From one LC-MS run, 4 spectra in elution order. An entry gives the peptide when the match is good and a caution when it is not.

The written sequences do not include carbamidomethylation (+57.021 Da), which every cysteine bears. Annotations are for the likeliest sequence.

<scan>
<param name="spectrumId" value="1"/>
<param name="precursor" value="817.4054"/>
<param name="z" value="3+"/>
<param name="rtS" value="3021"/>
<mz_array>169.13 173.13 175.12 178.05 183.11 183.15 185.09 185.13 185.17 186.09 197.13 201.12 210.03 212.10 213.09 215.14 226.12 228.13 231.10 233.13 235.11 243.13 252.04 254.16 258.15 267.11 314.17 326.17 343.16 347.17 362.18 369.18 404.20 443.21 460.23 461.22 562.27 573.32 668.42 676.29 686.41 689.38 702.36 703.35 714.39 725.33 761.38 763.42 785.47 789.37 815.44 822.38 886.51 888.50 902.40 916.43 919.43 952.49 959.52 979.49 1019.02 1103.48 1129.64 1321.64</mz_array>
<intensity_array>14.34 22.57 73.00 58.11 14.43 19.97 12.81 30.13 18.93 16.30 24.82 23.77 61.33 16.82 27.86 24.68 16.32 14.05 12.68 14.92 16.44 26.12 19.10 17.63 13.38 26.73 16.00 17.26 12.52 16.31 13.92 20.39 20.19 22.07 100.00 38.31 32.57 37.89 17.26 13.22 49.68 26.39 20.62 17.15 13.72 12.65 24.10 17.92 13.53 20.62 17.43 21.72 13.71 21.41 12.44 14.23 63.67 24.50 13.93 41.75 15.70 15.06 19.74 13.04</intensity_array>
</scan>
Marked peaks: y(1) +R 175.12; y(3) +GD 347.17; y(6) +QQV 702.36; y(7) +I 815.44; y(8) +H 952.49; y(13)^2 703.35; b(2) +LA 185.13; b(3) +E 314.17; y(6)-NH3^2 343.16
Rank 1: LAELEEFVNGPNNAHIQQVGDR
Certainty: 0.90
Next best: none
Modified residues: none
Molecular formula: C105H164N32O36
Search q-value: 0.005

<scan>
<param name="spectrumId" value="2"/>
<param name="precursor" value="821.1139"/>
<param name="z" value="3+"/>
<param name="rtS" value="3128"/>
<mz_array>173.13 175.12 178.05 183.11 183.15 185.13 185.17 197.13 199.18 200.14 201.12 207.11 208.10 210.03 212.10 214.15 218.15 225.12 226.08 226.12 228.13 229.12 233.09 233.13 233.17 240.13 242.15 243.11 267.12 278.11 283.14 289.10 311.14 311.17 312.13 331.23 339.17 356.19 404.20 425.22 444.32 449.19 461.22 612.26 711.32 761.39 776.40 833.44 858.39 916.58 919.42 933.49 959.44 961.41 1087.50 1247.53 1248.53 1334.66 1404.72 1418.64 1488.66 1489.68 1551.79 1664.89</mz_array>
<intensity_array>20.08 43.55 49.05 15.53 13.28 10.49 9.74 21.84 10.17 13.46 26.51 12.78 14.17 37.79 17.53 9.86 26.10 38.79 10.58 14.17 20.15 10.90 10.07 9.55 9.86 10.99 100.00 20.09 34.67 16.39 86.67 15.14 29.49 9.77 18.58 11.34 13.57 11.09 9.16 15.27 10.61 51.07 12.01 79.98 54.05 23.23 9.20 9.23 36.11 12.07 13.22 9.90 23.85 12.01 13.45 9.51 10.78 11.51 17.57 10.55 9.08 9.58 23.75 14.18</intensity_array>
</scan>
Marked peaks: y(2) +AK 218.15; y(3) +L 331.23; y(4) +L 444.32; y(12) 1404.72; y(13) +F 1551.79; y(13)^2 776.40; y(14) +I 1664.89; b(2) +LQ 242.15; y(2)-H2O 200.14; y(2)-NH3 201.12; b(2)-NH3 225.12; a(2) 214.15; int QIN 356.19
Rank 1: LQINQSIIFCNSSQRVELLAK
Certainty: 0.90
Next best: none
Modified residues: only the fixed ones
Molecular formula: C107H181N31O33S
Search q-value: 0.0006

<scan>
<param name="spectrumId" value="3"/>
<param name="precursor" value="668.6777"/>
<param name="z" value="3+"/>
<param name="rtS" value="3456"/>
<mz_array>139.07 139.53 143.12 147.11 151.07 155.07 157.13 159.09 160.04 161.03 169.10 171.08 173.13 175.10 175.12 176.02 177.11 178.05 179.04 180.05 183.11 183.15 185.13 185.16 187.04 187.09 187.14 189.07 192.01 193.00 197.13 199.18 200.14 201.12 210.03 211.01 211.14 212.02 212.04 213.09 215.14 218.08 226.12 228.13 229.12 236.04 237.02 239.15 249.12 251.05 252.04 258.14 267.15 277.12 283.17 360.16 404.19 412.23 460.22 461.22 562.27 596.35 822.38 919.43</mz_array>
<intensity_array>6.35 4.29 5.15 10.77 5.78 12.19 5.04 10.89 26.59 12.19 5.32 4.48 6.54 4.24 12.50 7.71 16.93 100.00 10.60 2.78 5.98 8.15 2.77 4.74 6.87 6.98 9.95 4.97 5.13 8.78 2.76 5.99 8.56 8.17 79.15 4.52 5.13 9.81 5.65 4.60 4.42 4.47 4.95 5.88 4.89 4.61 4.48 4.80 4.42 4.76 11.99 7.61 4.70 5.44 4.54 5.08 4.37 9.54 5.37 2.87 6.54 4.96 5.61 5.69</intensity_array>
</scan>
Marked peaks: y(1) +K 147.11; y(3) +HQ 412.23; y(5) +AI 596.35; b(3) +GGL 228.13; y(2)-NH3 258.14; a(3) 200.14
Rank 1: GGLSTFFEAQDALAAIHQK
Certainty: 0.60
Next best: none of these 0.40

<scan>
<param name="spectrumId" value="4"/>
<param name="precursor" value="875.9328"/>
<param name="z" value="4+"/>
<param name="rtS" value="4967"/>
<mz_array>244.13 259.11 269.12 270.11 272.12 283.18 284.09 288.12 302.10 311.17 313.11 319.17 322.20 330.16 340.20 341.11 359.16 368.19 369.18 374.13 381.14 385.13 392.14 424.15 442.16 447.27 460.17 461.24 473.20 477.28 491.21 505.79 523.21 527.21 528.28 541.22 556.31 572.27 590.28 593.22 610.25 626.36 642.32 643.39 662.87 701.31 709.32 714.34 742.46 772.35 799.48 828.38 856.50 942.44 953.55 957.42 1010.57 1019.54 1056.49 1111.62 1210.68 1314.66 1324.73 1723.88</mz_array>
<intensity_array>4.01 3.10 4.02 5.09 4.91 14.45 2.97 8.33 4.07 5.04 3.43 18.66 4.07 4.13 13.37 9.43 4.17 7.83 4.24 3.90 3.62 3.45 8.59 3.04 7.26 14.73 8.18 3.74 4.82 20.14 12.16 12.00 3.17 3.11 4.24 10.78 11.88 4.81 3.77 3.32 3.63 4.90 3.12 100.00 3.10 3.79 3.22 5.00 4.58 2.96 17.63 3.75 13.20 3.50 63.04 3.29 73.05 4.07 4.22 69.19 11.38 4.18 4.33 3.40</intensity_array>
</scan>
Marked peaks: y(3) +GSR 319.17; y(4) +K 447.27; y(6) +PV 643.39; y(6)^2 322.20; y(7) +V 742.46; y(8) +G 799.48; y(9) +G 856.50; y(10) +P 953.55; y(10)^2 477.28; y(11) +G 1010.57; y(11)^2 505.79; y(12) +T 1111.62; y(12)^2 556.31; y(13) +V 1210.68; y(14) +N 1324.73; y(14)^2 662.87; y(22)^2 1019.54; b(3) +SVG 244.13; b(4) +D 359.16; y(6)-NH3 626.36; b(6)-H2O 527.21; int GPGG 269.12; int GET-H2O 270.11; int VGD 272.12; int DGE-H2O 284.09; int GET 288.12; int DGE 302.10; int PGGV 311.17; int ETV 330.16; int EFD-H2O 374.13; int EFD 392.14; int FDVV 461.24; int VEFD 491.21
Rank 1: SVGDGETVEFDVVEGEKGAEAANVTGPGGVPVKGSR
Certainty: 0.90
Next best: none
Modified residues: none
Molecular formula: C148H238N42O56
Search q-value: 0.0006

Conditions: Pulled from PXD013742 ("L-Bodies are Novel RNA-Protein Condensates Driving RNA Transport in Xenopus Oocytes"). Species sampled: Xenopus laevis. The study isolates L-bodies, RNA-protein condensates involved in RNA localization in Xenopus oocytes, and characterizes their proteome. Cross-linked stage II oocyte lysate was separated by size-exclusion chromatography, and void-volume fraction pools were immunoprecipitated with antibodies against an hnRNP protein or Staufen, or with control IgG, for LC-MS/MS. Conditions of this sample: material: oocyte lysate, cross-linked, size-exclusion void-volume fractions; time: stage II oocyte. Digestion protease: trypsin. The instrument used was Q Exactive.